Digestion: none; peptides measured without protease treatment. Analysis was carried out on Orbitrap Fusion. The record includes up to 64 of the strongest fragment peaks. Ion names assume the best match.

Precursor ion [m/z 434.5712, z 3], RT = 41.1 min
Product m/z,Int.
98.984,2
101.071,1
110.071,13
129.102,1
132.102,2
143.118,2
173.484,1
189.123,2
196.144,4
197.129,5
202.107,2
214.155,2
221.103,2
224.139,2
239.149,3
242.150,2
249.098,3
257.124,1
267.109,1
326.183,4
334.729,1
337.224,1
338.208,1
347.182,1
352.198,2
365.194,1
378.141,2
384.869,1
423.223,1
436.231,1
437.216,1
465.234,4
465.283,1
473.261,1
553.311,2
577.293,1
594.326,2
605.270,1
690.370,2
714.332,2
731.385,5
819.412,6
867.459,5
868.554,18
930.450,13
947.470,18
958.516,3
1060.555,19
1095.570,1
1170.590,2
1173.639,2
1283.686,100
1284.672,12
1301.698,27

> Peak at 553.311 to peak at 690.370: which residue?
Gap: 137.059 | Match: histidine (H) | Residue mass: 137.059

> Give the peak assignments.
prec: 1301.698
y9: 1060.555
y8: 947.470
imm(H): 110.071
y8-NH3: 930.450
y7: 819.412
b6-H2O: 731.385
y8-H2O^2+: 465.234
y3: 326.183
b8-H2O: 958.516
b2-H2O: 224.139
b5-H2O: 594.326
y2: 189.123
y5: 553.311
a2: 214.155
b2: 242.150
y1: 132.102
y10: 1173.639
y6: 690.370
b4-H2O: 465.283
int HVQ: 365.194
b9-H2O: 1095.570
y4-H2O: 436.231
b3-H2O: 337.224
b10-NH3^2+: 577.293
y4-NH3: 437.216
a1: 101.071
b3-NH3: 338.208

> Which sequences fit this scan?
QLIQEHVQHGL
How sure: secure, 99%

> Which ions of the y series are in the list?
y1, y2, y3, y5, y6, y7, y8, y9 and y10.